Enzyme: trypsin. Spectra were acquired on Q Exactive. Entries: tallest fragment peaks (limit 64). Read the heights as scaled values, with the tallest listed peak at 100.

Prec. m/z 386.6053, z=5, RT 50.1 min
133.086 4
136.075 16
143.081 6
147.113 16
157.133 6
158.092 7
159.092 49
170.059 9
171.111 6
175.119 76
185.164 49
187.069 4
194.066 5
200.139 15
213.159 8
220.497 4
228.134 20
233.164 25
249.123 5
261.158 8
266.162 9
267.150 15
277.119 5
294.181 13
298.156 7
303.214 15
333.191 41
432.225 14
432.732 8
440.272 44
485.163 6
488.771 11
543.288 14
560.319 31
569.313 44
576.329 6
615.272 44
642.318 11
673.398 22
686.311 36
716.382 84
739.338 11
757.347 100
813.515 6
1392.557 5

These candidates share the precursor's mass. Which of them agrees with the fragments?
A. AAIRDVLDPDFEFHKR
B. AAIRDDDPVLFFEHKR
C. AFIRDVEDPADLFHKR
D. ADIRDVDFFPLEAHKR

B
Matching the b and y ions to the spectrum gives 6 for A, 10 for B, 3 for C and 6 for D.

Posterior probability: 99%
Assigned peaks: 143.081: b2; 158.092: y1-17; 175.119: y1; 185.164: int(VL-28); 213.159: int(VL); 233.164: int(LF-28); 249.123: int(FE-28); 261.158: int(LF); 266.162: int(HK); 277.119: int(FE); 303.214: y2; 432.225: y6(2+); 440.272: y3; 488.771: y7(2+); 569.313: y4; 642.318: b6; 716.382: y5; 739.338: b7-18; 757.347: b7